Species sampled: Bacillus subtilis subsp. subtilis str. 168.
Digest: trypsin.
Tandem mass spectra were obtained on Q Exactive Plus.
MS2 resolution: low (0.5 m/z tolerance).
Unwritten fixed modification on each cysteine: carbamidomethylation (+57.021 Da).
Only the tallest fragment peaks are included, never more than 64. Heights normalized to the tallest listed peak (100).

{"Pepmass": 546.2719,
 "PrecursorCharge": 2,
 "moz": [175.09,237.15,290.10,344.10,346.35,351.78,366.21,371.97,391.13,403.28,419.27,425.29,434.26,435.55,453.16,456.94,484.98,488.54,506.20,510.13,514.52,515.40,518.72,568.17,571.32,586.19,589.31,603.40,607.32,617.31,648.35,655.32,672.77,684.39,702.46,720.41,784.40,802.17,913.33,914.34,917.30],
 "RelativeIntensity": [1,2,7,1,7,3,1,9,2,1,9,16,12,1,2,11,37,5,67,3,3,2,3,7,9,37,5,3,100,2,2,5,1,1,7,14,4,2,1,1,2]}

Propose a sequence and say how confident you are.
1. (pyro)-QIFLTSEDR: confident, 99%

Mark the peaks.
175.09 (y1), 290.10 (y2), 419.27 (y3), 506.20 (y4), 607.32 (y5), 720.41 (y6), 434.26 (y7^2), 371.97 (b3), 484.98 (b4), 586.19 (b5), 589.31 (y5-H2O), 702.46 (y6-H2O), 351.78 (y6-H2O^2), 425.29 (y7-H2O^2), 568.17 (b5-H2O), 655.32 (b6-H2O), 784.40 (b7-H2O)

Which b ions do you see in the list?
b3, b4 and b5.

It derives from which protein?
Penicillin-binding protein 4 (pbpD, P40750), residues 90 to 98.